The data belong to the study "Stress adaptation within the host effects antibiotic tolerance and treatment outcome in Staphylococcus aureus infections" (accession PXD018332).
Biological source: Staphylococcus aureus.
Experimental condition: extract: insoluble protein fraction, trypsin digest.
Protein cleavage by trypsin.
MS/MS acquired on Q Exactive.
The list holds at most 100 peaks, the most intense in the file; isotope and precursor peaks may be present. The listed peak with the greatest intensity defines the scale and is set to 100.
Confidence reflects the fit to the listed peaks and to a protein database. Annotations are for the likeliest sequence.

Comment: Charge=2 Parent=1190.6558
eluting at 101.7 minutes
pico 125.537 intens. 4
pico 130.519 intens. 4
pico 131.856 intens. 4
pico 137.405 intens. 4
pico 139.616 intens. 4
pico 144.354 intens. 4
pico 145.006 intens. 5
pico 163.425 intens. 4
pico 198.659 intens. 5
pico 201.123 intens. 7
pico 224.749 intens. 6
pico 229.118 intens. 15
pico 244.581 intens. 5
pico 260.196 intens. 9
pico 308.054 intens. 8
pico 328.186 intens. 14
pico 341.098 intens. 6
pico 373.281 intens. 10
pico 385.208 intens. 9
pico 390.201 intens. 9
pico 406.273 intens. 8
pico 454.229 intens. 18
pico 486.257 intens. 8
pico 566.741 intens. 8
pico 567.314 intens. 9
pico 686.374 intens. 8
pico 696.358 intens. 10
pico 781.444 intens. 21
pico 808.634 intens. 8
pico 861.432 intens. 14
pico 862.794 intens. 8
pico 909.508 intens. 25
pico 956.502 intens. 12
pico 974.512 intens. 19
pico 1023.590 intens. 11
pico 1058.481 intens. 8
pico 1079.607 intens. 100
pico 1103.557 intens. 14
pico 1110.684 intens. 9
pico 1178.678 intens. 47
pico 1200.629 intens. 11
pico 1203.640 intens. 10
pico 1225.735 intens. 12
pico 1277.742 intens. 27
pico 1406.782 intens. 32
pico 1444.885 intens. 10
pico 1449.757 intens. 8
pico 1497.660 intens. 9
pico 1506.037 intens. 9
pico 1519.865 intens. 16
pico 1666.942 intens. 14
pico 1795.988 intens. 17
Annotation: y2 at 260.196 | y3 at 373.281 | y7 at 781.444 | y8 at 909.508 | y10 at 1079.607 | y11 at 1178.678 | y12 at 1277.742 | y13 at 1406.782 | y14 at 1519.865 | y15 at 1666.942 | y16 at 1795.988 | b2 at 229.118 | b3 at 328.186 | b4 at 385.208 | b8 at 861.432 | b9 at 974.512 | b10 at 1103.557 | b5-H2O at 454.229 | b6-H2O at 567.314 | b7-H2O at 696.358 | b9-H2O at 956.502 | a2 at 201.123 | int IEF at 390.201
Peptide candidates:
- DIVGSIEFLEVVGLQGSTYLLK (99%)
Molecular formula: C110H178N24O34 | Calculated mass: 2379.2937 Da | Precursor mass error: +1.4 ppm | Matched intensity: 69% | Protein: Conserved virulence factor B (cvfB, Q99U93) | Protein positions: 6-27 | Organism: Staphylococcus aureus | Measured neutral mass: 2379.297 Da | Residues whose order the peaks leave open: D1-I2, S5-I6, G13-L14, G16-Y19, L21-K22